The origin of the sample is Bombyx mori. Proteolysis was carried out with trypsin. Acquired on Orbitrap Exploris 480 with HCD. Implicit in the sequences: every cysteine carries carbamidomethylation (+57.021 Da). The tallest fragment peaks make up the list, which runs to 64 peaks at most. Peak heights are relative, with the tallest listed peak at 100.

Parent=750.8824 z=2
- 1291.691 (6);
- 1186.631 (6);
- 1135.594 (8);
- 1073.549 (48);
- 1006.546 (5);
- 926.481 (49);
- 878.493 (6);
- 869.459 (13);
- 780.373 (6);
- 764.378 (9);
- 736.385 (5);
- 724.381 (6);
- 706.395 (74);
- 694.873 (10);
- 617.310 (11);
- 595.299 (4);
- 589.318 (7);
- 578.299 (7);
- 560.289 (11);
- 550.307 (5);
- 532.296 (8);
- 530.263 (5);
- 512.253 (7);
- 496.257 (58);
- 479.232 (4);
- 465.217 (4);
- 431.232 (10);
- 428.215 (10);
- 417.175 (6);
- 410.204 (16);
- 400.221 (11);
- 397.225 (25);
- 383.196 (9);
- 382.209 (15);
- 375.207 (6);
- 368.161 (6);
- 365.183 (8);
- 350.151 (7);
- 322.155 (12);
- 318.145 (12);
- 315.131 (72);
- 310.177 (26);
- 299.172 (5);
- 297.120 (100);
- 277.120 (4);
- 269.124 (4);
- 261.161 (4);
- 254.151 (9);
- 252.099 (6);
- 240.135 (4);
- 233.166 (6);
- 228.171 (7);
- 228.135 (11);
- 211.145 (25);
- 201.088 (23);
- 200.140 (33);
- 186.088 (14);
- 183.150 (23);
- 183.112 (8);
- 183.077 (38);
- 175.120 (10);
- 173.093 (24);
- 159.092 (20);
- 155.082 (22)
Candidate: EANLFGYPIWYK (prob. 99%)
Calculated monoisotopic mass: 1499.7449 Da; Mass error: +3.6 ppm; Matched intensity: 78%; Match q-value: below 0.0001; Measured neutral mass: 1499.750 Da; Order taken from the database: E1-A2, P8-I9, Y11-K12
Fragment assignments: 159.092 Imm-W | 173.093 a2 | 183.077 b2-H2O | 183.150 PI-CO internal | 186.088 AN internal | 200.140 NL-CO internal | 201.088 b2 | 211.145 PI internal | 228.135 NL internal | 233.166 LF-CO internal | 261.161 LF internal | 297.120 b3-H2O | 299.172 ANL internal | 310.177 y2 | 315.131 b3 | 318.145 GYP internal | 322.155 WY-CO internal | 350.151 WY internal | 368.161 FGY internal | 375.207 NLF internal | 397.225 PIW internal | 400.221 a4 | 410.204 b4-H2O | 428.215 b4 | 431.232 GYPI internal | 465.217 FGYP internal | 479.232 y3-NH3 | 496.257 y3 | 560.289 YPIW internal | 706.395 y5 | 869.459 y6 | 926.481 y7 | 1073.549 y8 | 1186.631 y9